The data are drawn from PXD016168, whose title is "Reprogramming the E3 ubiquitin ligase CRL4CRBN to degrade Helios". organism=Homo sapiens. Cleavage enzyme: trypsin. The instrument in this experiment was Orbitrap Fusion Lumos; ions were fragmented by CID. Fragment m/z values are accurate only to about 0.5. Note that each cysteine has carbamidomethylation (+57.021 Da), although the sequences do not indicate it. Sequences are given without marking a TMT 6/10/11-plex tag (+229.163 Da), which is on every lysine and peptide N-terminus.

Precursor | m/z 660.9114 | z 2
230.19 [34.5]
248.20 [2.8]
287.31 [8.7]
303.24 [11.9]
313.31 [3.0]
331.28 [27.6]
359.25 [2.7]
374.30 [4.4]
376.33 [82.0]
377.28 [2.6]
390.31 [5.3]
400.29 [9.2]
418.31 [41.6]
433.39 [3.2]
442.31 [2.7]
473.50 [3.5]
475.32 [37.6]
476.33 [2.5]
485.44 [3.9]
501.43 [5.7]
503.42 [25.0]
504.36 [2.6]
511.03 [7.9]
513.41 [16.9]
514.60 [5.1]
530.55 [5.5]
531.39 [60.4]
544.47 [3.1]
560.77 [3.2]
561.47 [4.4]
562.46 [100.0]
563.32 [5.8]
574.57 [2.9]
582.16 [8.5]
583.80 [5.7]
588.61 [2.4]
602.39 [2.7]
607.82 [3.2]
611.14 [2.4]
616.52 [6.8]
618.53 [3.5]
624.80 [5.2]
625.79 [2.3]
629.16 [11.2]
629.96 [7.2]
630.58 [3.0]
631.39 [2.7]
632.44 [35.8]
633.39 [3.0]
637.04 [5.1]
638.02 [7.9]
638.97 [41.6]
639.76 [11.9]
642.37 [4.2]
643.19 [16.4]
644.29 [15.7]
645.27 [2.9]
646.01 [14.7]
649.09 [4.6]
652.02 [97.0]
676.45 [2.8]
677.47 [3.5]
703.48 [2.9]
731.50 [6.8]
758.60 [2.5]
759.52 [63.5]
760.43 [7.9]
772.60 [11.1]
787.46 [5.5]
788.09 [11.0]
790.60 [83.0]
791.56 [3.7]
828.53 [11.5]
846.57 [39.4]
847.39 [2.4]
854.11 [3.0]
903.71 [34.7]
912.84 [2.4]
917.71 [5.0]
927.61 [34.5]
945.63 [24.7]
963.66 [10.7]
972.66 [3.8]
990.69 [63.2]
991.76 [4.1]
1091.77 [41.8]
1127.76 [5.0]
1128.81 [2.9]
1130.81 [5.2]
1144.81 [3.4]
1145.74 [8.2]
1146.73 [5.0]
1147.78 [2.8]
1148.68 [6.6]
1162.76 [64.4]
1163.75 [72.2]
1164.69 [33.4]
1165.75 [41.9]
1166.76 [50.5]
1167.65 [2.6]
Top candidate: TSIEVSVK
Conf.: very high
Modifications: only the fixed ones
Formula: C53[13C]8H107N11[15N]2O18
Precursor error: +1.2 ppm
Bond coverage: 6 of 7
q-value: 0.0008
Residues the ladder does not order: E4-V5
Ion assignments:
| m/z | ion |
|---|---|
| 303.24 | a1 |
| 331.28 | b1 |
| 376.33 | y1 |
| 377.28 | y1 isotope |
| 390.31 | a2 |
| 400.29 | b2-H2O |
| 418.31 | b2 |
| 475.32 | y2 |
| 476.33 | y2 isotope |
| 503.42 | a3 |
| 513.41 | b3-H2O |
| 514.60 | b3-H2O isotope |
| 531.39 | b3 |
| 544.47 | y3-H2O |
| 562.46 | y3 |
| 563.32 | y3 isotope |
| 642.37 | b4-H2O |
| 652.02 | parent-H2O²⁺ |
| 731.50 | a5 |
| 759.52 | b5 |
| 760.43 | b5 isotope |
| 772.60 | y5-H2O |
| 790.60 | y5 |
| 791.56 | y5 isotope |
| 828.53 | b6-H2O |
| 846.57 | b6 |
| 847.39 | b6 isotope |
| 903.71 | y6 |
| 927.61 | b7-H2O |
| 945.63 | b7 |
| 972.66 | y7-H2O |
| 990.69 | y7 |
| 991.76 | y7 isotope |